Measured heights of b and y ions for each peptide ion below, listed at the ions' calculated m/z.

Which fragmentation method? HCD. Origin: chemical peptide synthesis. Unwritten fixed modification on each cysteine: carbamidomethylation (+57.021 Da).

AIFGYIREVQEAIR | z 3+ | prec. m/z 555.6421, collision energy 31
175.119	3	y1
185.128	12	b2
288.203	1	y2
308.674	1	y5++
332.197	1	b3
359.240	2	y3
389.218	1	b4
488.283	2	y4
500.780	2	y8++
557.322	5	y9++
616.341	3	y5
638.854	8	y10++
667.365	36	y11++
715.410	1	y6
740.899	100	y12++
745.904	1	b13++
797.441	1	y13++
844.452	1	y7
950.509	1	b8
1306.679	1	b11

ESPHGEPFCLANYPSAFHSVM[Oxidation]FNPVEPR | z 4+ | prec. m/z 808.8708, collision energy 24
175.119	2	y1
272.172	11	y2
299.171	5	y5++
401.214	1	y3
441.193	1	b8++
451.194	2	b4
500.283	2	y4
508.215	3	b5
516.254	1	y13+++
521.208	16	b9++
577.615	8	y15+++
577.750	16	b10++
597.336	11	y5
613.269	12	b11++
631.970	2	y16+++
637.258	7	b6
664.824	1	y11++
670.290	12	b12++
711.378	2	y6
751.822	17	b13++
773.877	1	y13++
784.702	1	y20+++
800.348	3	b14++
817.393	3	y14++
865.920	100	y15++
881.379	5	b8
947.451	14	y16++
1004.473	23	y17++
1005.482	19	y8
1039.991	10	y18++
1041.409	3	b9
1096.533	5	y19++
1104.551	1	y9
1154.494	3	b10
1191.583	3	y10
1225.531	4	b11
1328.642	1	y11
1339.574	3	b12
1502.637	2	b13

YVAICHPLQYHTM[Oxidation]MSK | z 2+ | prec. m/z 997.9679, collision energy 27
263.139	22	b2
334.176	49	b3
447.260	15	b4
512.221	16	y4
607.291	16	b5
613.268	19	y5
744.350	51	b6
774.841	37	y12++
831.383	28	y13++
866.902	39	y14++
881.399	28	b14++
913.391	15	y7
924.915	23	b15++
1082.545	22	b9
1251.586	100	y10
1382.667	15	b11
1388.645	36	y11
1548.676	24	y12

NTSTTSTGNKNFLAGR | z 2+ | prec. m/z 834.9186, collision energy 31
175.119	19	y1
216.098	95	b2
232.140	28	y2
303.130	14	b3
303.178	46	y3
404.178	6	b4
416.262	29	y4
488.770	3	y9++
505.225	4	b5
539.294	8	y10++
563.330	29	y5
582.810	20	y11++
592.257	2	b6
633.333	35	y12++
677.373	49	y6
683.857	30	y13++
719.352	4	b14++
727.373	54	y14++
777.897	27	y15++
805.468	23	y7
919.511	20	y8
976.532	88	y9
992.464	2	b10
1077.580	72	y10
1106.507	4	b11
1164.612	100	y11
1253.576	3	b12
1265.660	72	y12
1366.707	45	y13
1437.697	3	b14
1453.739	34	y14

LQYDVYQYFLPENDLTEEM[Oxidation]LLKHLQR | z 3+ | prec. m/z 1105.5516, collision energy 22
175.119	2	y1
242.150	42	b2
303.178	1	y2
341.211	2	y5++
405.213	9	b3
416.262	1	y3
520.240	14	b4
527.813	1	y8++
553.320	4	y4
619.309	28	b5
656.856	1	y10++
681.415	2	y5
707.380	1	y11++
763.922	1	y12++
782.372	15	b6
821.435	1	y13++
878.457	2	y14++
910.430	15	b7
942.978	1	y15++
991.504	100	y16++
1048.046	35	y17++
1054.619	1	y8
1073.494	13	b8
1121.580	51	y18++
1203.112	39	y19++
1220.562	9	b9
1267.141	26	y20++
1333.646	13	b10
1348.673	41	y21++
1398.207	7	y22++
1455.721	8	y23++
1537.252	14	y24++

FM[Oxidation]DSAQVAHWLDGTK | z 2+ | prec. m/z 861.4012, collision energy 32
147.113	30	y1
248.160	10	y2
295.111	46	b2
305.182	84	y3
410.138	36	b3
420.209	42	y4
497.170	18	b4
533.293	42	y5
568.207	11	b5
577.801	4	y10++
613.320	7	y11++
656.836	27	y12++
696.266	12	b6
709.314	10	b12++
714.349	26	y13++
719.372	69	y6
787.867	14	y14++
788.348	9	b14++
795.334	6	b7
856.431	63	y7
866.371	3	b8
927.468	100	y8
1003.430	11	b9
1026.537	56	y9
1154.595	29	y10
1189.510	8	b10
1225.632	25	y11
1302.594	7	b11
1312.664	22	y12
1417.620	10	b12
1427.691	61	y13
1474.642	3	b13

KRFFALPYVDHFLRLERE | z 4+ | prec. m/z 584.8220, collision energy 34
148.060	7	y1
285.203	2	b2
290.174	1	b4++
304.162	5	y2
325.692	9	b5++
351.698	1	y5++
367.205	2	y8+++
382.234	19	b6++
405.547	1	y9+++
408.240	1	y6++
430.761	6	b7++
432.272	1	b3
433.204	1	y3
438.570	2	y10+++
481.775	3	y7++
492.925	2	y11+++
512.292	2	b8++
525.276	57	y12+++
546.288	2	y4
550.304	69	y8++
561.827	1	b9++
562.970	1	y13+++
579.340	6	b4
607.817	21	y9++
635.361	1	b15+++
650.377	28	b5
657.352	49	y10++
678.375	1	b16+++
702.389	1	y5
738.883	48	y11++
761.404	1	b12++
763.461	30	b6
787.410	100	y12++
815.473	1	y6
843.952	1	y13++
1023.577	1	b8